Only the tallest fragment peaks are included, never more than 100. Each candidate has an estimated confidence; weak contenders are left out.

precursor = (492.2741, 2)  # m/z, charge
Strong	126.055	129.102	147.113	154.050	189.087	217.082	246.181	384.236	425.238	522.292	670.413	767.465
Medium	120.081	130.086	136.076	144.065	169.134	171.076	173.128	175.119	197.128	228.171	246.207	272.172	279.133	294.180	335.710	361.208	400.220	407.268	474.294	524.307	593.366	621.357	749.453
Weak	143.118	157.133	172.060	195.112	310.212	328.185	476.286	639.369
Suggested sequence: SEPPVLDVK
Match probability: 99%
PTMs: none | Calculated mass: 982.5335 Da | Mass error: +0.1 ppm | Matched intensity: 79% | Bonds covered: 6 of 8 | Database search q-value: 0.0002 | Source protein: Cytochrome b-c1 complex subunit Rieske, mitochondrial (Uqcrfs1, Q9CR68) | Position in protein: 38-46 | Order not fixed by the main ion series: S1-E2, P4-V5
Fragment ions: 246.181 = y2 | 522.292 = int(PPVLD) | 189.087 = a2 | 129.102 = y1-18 | 767.465 = y7 | 670.413 = y6 | 384.236 = y7^2 | 147.113 = y1 | 425.238 = int(PVLD) | 217.082 = b2 | 197.128 = int(PV) | 169.134 = int(PV-28) | 130.086 = y1-17 | 294.180 = int(PPV) | 407.268 = int(PPVL) | 228.171 = y2-18 | 335.710 = y6^2 | 474.294 = y4 | 524.307 = int(PVLDV) | 621.357 = int(PPVLDV) | 361.208 = y3 | 749.453 = y7-18 | 328.185 = int(VLD) | 195.112 = int(PP) | 310.212 = int(PVL)

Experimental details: The sample was obtained from Mus musculus. Recorded for this sample: material: kidney mitochondrial membranes; genotype: wild type; health: healthy; time: age 4-5 weeks. Protease used: trypsin. Tandem mass spectra were obtained on Q Exactive HF by means of HCD fragmentation.